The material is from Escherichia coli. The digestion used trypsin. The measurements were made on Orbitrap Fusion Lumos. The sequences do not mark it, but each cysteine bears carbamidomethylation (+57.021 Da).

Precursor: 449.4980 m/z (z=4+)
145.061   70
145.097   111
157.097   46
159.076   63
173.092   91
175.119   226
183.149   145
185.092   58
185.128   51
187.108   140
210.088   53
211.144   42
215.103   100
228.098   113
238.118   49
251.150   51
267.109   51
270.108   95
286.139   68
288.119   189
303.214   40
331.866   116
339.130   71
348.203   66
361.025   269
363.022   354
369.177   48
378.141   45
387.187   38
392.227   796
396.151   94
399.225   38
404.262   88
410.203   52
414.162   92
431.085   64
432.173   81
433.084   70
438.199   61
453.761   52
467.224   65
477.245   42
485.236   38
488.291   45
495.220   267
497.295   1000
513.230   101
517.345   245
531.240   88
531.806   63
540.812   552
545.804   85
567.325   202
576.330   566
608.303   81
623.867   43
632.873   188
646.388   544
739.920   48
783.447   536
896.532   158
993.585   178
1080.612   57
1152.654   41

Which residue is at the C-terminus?
Arginine, written R.

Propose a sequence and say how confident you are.
GSTADVLASPLHELTKR - 99%

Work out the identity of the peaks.
145.06 [b2]; 145.10 [int TA-CO]; 157.10 [int SP-CO]; 159.08 [int AS]; 173.09 [int TA]; 175.12 [y1]; 183.15 [int PL-CO]; 185.09 [int SP]; 185.13 [int LA]; 187.11 [int DV-CO]; 211.14 [int PL]; 215.10 [int DV]; 228.10 [b3-H2O]; 251.15 [int LH]; 267.11 [int HE]; 270.11 [int TAD-H2O]; 286.14 [int ADV]; 288.12 [int TAD]; 303.21 [y2]; 331.87 [y8(3+)]; 348.20 [int PLH]; 387.19 [int TADV]; 392.23 [y6(2+)]; 399.23 [int ADVL]; 404.26 [y3]; 414.16 [b5-H2O]; 432.17 [b5]; 477.25 [int PLHE]; 488.29 [y8-H2O(2+)]; 497.30 [y8(2+)]; 513.23 [b6-H2O]; 517.35 [y4]; 531.24 [b6]; 531.81 [y9-H2O(2+)]; 540.81 [y9(2+)]; 567.33 [y10-H2O(2+)]; 576.33 [y10(2+)]; 623.87 [y11-H2O(2+)]; 632.87 [y11(2+)]; 646.39 [y5]; 739.92 [y13(2+)]; 783.45 [y6]; 896.53 [y7]; 993.59 [y8]; 1080.61 [y9]

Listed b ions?
b2, b5 and b6.